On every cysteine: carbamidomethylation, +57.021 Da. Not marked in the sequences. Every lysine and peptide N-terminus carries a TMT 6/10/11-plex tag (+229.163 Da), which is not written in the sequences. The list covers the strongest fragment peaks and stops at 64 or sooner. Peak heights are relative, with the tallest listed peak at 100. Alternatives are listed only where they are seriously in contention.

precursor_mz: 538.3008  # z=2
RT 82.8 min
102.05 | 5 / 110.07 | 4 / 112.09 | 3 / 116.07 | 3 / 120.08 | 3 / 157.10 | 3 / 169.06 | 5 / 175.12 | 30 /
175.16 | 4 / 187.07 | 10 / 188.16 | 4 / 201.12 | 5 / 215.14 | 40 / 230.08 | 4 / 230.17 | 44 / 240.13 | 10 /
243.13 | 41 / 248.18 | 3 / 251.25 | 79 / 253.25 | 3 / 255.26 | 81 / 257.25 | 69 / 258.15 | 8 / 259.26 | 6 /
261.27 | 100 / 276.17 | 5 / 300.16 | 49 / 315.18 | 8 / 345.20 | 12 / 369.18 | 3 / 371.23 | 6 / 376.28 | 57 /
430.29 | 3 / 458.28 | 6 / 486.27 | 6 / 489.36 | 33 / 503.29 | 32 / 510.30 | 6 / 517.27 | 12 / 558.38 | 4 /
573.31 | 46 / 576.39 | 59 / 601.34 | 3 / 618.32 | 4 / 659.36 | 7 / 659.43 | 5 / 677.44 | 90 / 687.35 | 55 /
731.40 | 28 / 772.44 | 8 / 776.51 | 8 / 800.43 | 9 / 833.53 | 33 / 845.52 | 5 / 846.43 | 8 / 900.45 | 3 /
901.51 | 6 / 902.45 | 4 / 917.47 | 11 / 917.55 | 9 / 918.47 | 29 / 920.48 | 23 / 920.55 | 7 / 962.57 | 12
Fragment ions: 112.09 Imm-R-17; 175.12 y1; 230.17 tag ion; 276.17 y2; 345.20 b1; 430.29 a2; 458.28 b2; 486.27 y4-17; 503.29 y4; 573.31 b3; 618.32 y5; 659.36 a4; 687.35 b4; 731.40 y6; 772.44 a5; 800.43 b5
Candidates:
  DLDNLTR (confident, 99%)
Formula: C42[13C]4H79N12[15N]O16
Theoretical neutral mass: 1074.5872 Da
Mass error: -0.2 ppm
Share of listed intensity explained: 23%
Backbone bonds with an ion: 6 of 6
Source protein: LTD domain-containing protein (MGAL_10B025541, A0A8B6BUK4)
Species: Mytilus galloprovincialis
Precursor neutral mass: 1074.587 Da
Stretches of unproven order: none

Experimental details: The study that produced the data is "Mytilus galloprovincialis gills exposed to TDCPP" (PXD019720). This sample is of Mytilus galloprovincialis origin. Conditions of this sample: run type: fraction series; material: gills; mixed conditions: control, solvent control (acetone) and TDCPP 10 µg/L at 7 and 28 days; extract: high pH reversed-phase peptide fraction; fraction: fraction 3. Digestion: trypsin. Instrument for these spectra: LTQ Orbitrap Elite.